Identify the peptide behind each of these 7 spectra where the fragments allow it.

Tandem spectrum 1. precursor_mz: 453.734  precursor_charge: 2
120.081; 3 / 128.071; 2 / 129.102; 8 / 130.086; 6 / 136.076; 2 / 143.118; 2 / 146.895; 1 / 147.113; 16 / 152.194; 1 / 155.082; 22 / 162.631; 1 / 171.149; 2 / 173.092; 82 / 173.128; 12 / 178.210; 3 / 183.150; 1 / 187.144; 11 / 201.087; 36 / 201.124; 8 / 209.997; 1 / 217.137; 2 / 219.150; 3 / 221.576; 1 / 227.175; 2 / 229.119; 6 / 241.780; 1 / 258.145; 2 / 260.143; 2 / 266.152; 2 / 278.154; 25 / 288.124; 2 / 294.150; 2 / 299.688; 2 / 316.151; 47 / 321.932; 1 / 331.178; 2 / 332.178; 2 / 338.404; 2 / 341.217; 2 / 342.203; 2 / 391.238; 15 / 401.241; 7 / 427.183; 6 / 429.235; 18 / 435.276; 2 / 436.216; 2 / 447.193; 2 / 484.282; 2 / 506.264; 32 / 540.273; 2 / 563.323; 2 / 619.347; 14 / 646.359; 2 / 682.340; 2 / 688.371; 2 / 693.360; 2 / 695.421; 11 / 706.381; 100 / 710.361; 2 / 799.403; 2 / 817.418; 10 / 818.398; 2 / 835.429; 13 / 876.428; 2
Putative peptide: AESIDLMK
Estimated confidence: almost certain, 99%
Fragment ions:
120.081; 3 = ? / 128.071; 2 = ? / 129.102; 8 = y(1)-H2O+ / 130.086; 6 = y(1)-NH3+ / 136.076; 2 = ? / 143.118; 2 = ? / 146.895; 1 = ? / 147.113; 16 = y(1)+ / 152.194; 1 = ? / 155.082; 22 = ? / 162.631; 1 = ? / 171.149; 2 = ? / 173.092; 82 = a(2)+ / 173.128; 12 = internal SI-CO / 178.210; 3 = ? / 183.150; 1 = ? / 187.144; 11 = ? / 201.087; 36 = b(2)+ / 201.124; 8 = internal SI / 209.997; 1 = ? / 217.137; 2 = ? / 219.150; 3 = ? / 221.576; 1 = ? / 227.175; 2 = ? / 229.119; 6 = internal ID / 241.780; 1 = ? / 258.145; 2 = ? / 260.143; 2 = y(2)-H2O+ / 266.152; 2 = ? / 278.154; 25 = y(2)+ / 288.124; 2 = b(3)+ / 294.150; 2 = ? / 299.688; 2 = ? / 316.151; 47 = internal SID / 321.932; 1 = ? / 331.178; 2 = ? / 332.178; 2 = ? / 338.404; 2 = ? / 341.217; 2 = ? / 342.203; 2 = internal IDL / 391.238; 15 = y(3)+ / 401.241; 7 = ? / 427.183; 6 = ? / 429.235; 18 = internal SIDL / 435.276; 2 = ? / 436.216; 2 = ? / 447.193; 2 = ? / 484.282; 2 = ? / 506.264; 32 = y(4)+ / 540.273; 2 = ? / 563.323; 2 = ? / 619.347; 14 = y(5)+ / 646.359; 2 = ? / 682.340; 2 = ? / 688.371; 2 = y(6)-H2O+ / 693.360; 2 = ? / 695.421; 11 = ? / 706.381; 100 = y(6)+ / 710.361; 2 = ? / 799.403; 2 = ? / 817.418; 10 = y(7)-H2O+ / 818.398; 2 = y(7)-NH3+ / 835.429; 13 = y(7)+ / 876.428; 2 = ?

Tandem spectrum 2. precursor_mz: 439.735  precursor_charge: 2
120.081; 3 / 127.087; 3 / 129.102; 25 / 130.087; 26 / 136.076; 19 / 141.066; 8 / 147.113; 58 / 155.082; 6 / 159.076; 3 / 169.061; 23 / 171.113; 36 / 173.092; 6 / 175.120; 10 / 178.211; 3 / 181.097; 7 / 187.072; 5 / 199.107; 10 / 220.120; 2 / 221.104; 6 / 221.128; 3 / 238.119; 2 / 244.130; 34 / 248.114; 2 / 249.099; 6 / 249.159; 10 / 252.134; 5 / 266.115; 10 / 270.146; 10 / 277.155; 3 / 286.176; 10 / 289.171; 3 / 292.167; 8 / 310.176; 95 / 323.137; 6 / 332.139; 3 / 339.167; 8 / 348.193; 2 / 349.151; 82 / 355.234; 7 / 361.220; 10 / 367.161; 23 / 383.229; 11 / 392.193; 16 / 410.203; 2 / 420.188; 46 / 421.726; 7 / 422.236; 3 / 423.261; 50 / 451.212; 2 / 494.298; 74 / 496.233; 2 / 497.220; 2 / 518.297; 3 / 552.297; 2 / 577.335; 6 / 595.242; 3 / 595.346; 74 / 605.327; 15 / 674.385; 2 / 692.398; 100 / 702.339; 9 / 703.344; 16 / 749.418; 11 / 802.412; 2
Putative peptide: EGPTALYK
Estimated confidence: almost certain, 99%
Fragment ions:
120.081; 3 = ? / 127.087; 3 = internal GP-CO / 129.102; 25 = y(1)-H2O+ / 130.087; 26 = y(1)-NH3+ / 136.076; 19 = immonium Y / 141.066; 8 = ? / 147.113; 58 = y(1)+ / 155.082; 6 = internal GP / 159.076; 3 = a(2)+ / 169.061; 23 = b(2)-H2O+ / 171.113; 36 = internal PT-CO / 173.092; 6 = internal TA / 175.120; 10 = ? / 178.211; 3 = ? / 181.097; 7 = internal PT-H2O / 187.072; 5 = b(2)+ / 199.107; 10 = internal PT / 220.120; 2 = ? / 221.104; 6 = ? / 221.128; 3 = ? / 238.119; 2 = ? / 244.130; 34 = ? / 248.114; 2 = ? / 249.099; 6 = ? / 249.159; 10 = internal LY-CO / 252.134; 5 = internal PTA-H2O / 266.115; 10 = b(3)-H2O+ / 270.146; 10 = internal PTA / 277.155; 3 = internal LY / 286.176; 10 = internal TAL / 289.171; 3 = y(5)-H2O++ / 292.167; 8 = y(2)-H2O+ / 310.176; 95 = y(2)+ / 323.137; 6 = ? / 332.139; 3 = ? / 339.167; 8 = ? / 348.193; 2 = internal ALY / 349.151; 82 = ? / 355.234; 7 = ? / 361.220; 10 = ? / 367.161; 23 = b(4)-H2O+ / 383.229; 11 = internal PTAL / 392.193; 16 = ? / 410.203; 2 = ? / 420.188; 46 = ? / 421.726; 7 = ? / 422.236; 3 = ? / 423.261; 50 = y(3)+ / 451.212; 2 = ? / 494.298; 74 = y(4)+ / 496.233; 2 = ? / 497.220; 2 = ? / 518.297; 3 = ? / 552.297; 2 = ? / 577.335; 6 = y(5)-H2O+ / 595.242; 3 = ? / 595.346; 74 = y(5)+ / 605.327; 15 = ? / 674.385; 2 = y(6)-H2O+ / 692.398; 100 = y(6)+ / 702.339; 9 = ? / 703.344; 16 = ? / 749.418; 11 = y(7)+ / 802.412; 2 = ?

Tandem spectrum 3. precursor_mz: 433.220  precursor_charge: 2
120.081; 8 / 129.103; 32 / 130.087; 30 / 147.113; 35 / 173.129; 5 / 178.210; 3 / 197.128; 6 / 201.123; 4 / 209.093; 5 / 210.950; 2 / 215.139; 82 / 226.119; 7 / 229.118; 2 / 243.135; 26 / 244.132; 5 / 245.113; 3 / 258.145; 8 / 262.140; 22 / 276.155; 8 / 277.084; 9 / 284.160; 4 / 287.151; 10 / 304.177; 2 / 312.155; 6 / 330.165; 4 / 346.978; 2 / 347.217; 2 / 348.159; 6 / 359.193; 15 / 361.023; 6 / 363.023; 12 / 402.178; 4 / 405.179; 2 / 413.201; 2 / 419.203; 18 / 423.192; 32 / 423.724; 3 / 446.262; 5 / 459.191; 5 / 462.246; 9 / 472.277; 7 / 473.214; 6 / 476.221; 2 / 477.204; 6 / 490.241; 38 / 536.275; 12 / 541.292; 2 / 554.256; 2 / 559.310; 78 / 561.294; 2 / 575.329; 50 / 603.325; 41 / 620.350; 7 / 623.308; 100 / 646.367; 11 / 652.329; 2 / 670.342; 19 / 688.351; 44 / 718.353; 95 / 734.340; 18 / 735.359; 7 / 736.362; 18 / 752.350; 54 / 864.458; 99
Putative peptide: LESLM[Oxidation]EK
Estimated confidence: almost certain, 98%
Fragment ions:
120.081; 8 = ? / 129.103; 32 = y(1)-H2O+ / 130.087; 30 = y(1)-NH3+ / 147.113; 35 = y(1)+ / 173.129; 5 = ? / 178.210; 3 = ? / 197.128; 6 = ? / 201.123; 4 = ? / 209.093; 5 = ? / 210.950; 2 = ? / 215.139; 82 = a(2)+ / 226.119; 7 = ? / 229.118; 2 = ? / 243.135; 26 = b(2)+ / 244.132; 5 = ? / 245.113; 3 = ? / 258.145; 8 = y(2)-H2O+ / 262.140; 22 = ? / 276.155; 8 = y(2)+ / 277.084; 9 = ? / 284.160; 4 = ? / 287.151; 10 = ? / 304.177; 2 = ? / 312.155; 6 = y(5)++ / 330.165; 4 = b(3)+ / 346.978; 2 = ? / 347.217; 2 = ? / 348.159; 6 = internal SLM[Oxidation] / 359.193; 15 = y(3)-CH4SO+ / 361.023; 6 = ? / 363.023; 12 = ? / 402.178; 4 = ? / 405.179; 2 = y(3)-H2O+ / 413.201; 2 = ? / 419.203; 18 = ? / 423.192; 32 = y(3)+ / 423.724; 3 = ? / 446.262; 5 = ? / 459.191; 5 = ? / 462.246; 9 = ? / 472.277; 7 = y(4)-CH4SO+ / 473.214; 6 = ? / 476.221; 2 = ? / 477.204; 6 = internal ESLM[Oxidation] / 490.241; 38 = ? / 536.275; 12 = y(4)+ / 541.292; 2 = ? / 554.256; 2 = ? / 559.310; 78 = y(5)-CH4SO+ / 561.294; 2 = ? / 575.329; 50 = ? / 603.325; 41 = ? / 620.350; 7 = ? / 623.308; 100 = y(5)+ / 646.367; 11 = ? / 652.329; 2 = ? / 670.342; 19 = ? / 688.351; 44 = y(6)-CH4SO+ / 718.353; 95 = ? / 734.340; 18 = y(6)-H2O+ / 735.359; 7 = ? / 736.362; 18 = ? / 752.350; 54 = y(6)+ / 864.458; 99 = ?

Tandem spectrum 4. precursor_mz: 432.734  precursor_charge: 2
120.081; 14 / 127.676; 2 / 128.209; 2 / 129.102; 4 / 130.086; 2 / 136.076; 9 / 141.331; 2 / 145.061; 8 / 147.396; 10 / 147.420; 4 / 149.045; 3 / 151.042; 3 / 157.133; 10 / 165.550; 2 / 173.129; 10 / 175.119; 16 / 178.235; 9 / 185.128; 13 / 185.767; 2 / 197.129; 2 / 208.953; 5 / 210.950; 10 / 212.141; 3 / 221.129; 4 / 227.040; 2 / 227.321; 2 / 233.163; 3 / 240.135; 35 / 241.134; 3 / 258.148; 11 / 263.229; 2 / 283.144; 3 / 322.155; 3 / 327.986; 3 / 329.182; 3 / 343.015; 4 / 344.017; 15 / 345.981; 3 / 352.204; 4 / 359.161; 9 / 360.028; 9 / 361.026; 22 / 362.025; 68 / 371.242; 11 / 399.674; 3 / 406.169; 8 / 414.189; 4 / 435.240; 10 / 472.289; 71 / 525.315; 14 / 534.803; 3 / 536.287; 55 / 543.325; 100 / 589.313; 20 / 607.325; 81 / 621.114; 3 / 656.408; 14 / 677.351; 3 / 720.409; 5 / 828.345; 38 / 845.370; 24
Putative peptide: GSLATIM[Oxidation]R
Estimated confidence: highly likely, 95%
Fragment ions:
120.081; 14 = ? / 127.676; 2 = ? / 128.209; 2 = ? / 129.102; 4 = ? / 130.086; 2 = ? / 136.076; 9 = ? / 141.331; 2 = ? / 145.061; 8 = b(2)+ / 147.396; 10 = ? / 147.420; 4 = ? / 149.045; 3 = ? / 151.042; 3 = ? / 157.133; 10 = ? / 165.550; 2 = ? / 173.129; 10 = ? / 175.119; 16 = y(1)+ / 178.235; 9 = ? / 185.128; 13 = ? / 185.767; 2 = ? / 197.129; 2 = ? / 208.953; 5 = ? / 210.950; 10 = ? / 212.141; 3 = ? / 221.129; 4 = ? / 227.040; 2 = ? / 227.321; 2 = ? / 233.163; 3 = ? / 240.135; 35 = b(3)-H2O+ / 241.134; 3 = ? / 258.148; 11 = b(3)+ / 263.229; 2 = ? / 283.144; 3 = ? / 322.155; 3 = y(2)+ / 327.986; 3 = ? / 329.182; 3 = b(4)+ / 343.015; 4 = ? / 344.017; 15 = ? / 345.981; 3 = ? / 352.204; 4 = ? / 359.161; 9 = ? / 360.028; 9 = ? / 361.026; 22 = ? / 362.025; 68 = ? / 371.242; 11 = y(3)-CH4SO+ / 399.674; 3 = ? / 406.169; 8 = ? / 414.189; 4 = ? / 435.240; 10 = y(3)+ / 472.289; 71 = y(4)-CH4SO+ / 525.315; 14 = ? / 534.803; 3 = ? / 536.287; 55 = y(4)+ / 543.325; 100 = y(5)-CH4SO+ / 589.313; 20 = y(5)-H2O+ / 607.325; 81 = y(5)+ / 621.114; 3 = ? / 656.408; 14 = y(6)-CH4SO+ / 677.351; 3 = ? / 720.409; 5 = y(6)+ / 828.345; 38 = ? / 845.370; 24 = ?

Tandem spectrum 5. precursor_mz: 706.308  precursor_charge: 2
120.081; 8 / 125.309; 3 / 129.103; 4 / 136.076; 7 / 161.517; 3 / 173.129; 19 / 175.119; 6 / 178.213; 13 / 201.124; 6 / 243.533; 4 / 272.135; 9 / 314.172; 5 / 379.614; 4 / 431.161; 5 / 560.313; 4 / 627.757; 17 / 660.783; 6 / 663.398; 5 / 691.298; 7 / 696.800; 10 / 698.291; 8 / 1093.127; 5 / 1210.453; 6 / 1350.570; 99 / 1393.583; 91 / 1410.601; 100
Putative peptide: unassigned

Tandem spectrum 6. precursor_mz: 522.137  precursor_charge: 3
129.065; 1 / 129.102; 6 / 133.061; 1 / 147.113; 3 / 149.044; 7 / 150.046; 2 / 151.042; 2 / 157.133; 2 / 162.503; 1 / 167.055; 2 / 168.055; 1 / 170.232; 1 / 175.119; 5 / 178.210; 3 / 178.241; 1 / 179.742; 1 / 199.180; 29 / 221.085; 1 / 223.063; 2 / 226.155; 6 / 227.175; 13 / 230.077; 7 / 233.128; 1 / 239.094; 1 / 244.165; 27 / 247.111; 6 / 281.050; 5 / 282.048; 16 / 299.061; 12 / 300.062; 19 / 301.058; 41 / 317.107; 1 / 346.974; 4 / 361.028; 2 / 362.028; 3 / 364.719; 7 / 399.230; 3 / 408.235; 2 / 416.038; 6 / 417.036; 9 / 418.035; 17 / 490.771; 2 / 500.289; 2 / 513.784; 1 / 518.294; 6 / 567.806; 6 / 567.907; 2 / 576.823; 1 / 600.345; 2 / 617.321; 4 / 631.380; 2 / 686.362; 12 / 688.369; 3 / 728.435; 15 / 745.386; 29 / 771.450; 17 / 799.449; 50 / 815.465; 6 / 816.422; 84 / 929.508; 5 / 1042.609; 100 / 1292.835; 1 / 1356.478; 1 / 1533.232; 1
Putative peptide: unknown

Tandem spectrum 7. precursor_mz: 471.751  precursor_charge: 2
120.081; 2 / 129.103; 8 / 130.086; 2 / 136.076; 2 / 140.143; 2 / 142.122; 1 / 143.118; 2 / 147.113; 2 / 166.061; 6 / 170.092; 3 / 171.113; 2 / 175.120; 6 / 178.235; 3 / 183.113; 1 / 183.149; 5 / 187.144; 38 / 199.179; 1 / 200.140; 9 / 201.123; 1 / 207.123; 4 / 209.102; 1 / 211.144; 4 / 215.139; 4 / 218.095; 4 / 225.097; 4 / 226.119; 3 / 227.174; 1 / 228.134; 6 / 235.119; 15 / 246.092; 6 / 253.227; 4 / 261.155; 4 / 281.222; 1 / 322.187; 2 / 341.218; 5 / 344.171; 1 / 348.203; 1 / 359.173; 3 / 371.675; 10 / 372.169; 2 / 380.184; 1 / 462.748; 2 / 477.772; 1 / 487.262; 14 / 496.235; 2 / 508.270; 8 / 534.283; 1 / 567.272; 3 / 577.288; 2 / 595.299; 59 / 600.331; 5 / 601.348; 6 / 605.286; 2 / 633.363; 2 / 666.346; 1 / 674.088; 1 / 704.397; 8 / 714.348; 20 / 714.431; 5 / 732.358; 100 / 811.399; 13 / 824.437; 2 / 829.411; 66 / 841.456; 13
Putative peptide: IPHSFWR
Estimated confidence: more likely than not, 80%
Fragment ions:
120.081; 2 = immonium F / 129.103; 8 = ? / 130.086; 2 = ? / 136.076; 2 = ? / 140.143; 2 = ? / 142.122; 1 = ? / 143.118; 2 = ? / 147.113; 2 = ? / 166.061; 6 = ? / 170.092; 3 = ? / 171.113; 2 = ? / 175.120; 6 = y(1)+ / 178.235; 3 = ? / 183.113; 1 = ? / 183.149; 5 = a(2)+ / 187.144; 38 = ? / 199.179; 1 = ? / 200.140; 9 = ? / 201.123; 1 = ? / 207.123; 4 = internal PH-CO / 209.102; 1 = ? / 211.144; 4 = b(2)+ / 215.139; 4 = ? / 218.095; 4 = ? / 225.097; 4 = internal HS / 226.119; 3 = ? / 227.174; 1 = ? / 228.134; 6 = ? / 235.119; 15 = internal PH / 246.092; 6 = ? / 253.227; 4 = ? / 261.155; 4 = ? / 281.222; 1 = ? / 322.187; 2 = ? / 341.218; 5 = ? / 344.171; 1 = y(2)-NH3+ / 348.203; 1 = b(3)+ / 359.173; 3 = ? / 371.675; 10 = ? / 372.169; 2 = internal HSF / 380.184; 1 = ? / 462.748; 2 = p-H2O++ / 477.772; 1 = ? / 487.262; 14 = ? / 496.235; 2 = ? / 508.270; 8 = y(3)+ / 534.283; 1 = ? / 567.272; 3 = ? / 577.288; 2 = y(4)-H2O+ / 595.299; 59 = y(4)+ / 600.331; 5 = ? / 601.348; 6 = ? / 605.286; 2 = ? / 633.363; 2 = ? / 666.346; 1 = ? / 674.088; 1 = ? / 704.397; 8 = ? / 714.348; 20 = y(5)-H2O+ / 714.431; 5 = ? / 732.358; 100 = y(5)+ / 811.399; 13 = y(6)-H2O+ / 824.437; 2 = ? / 829.411; 66 = y(6)+ / 841.456; 13 = ?

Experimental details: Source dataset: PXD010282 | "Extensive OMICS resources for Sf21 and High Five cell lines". Organisms in this study: Spodoptera frugiperda and Trichoplusia ni. Proteolysis: trypsin. Multiply charged fragments may be listed at their singly charged m/z, since the data were charge-deconvoluted.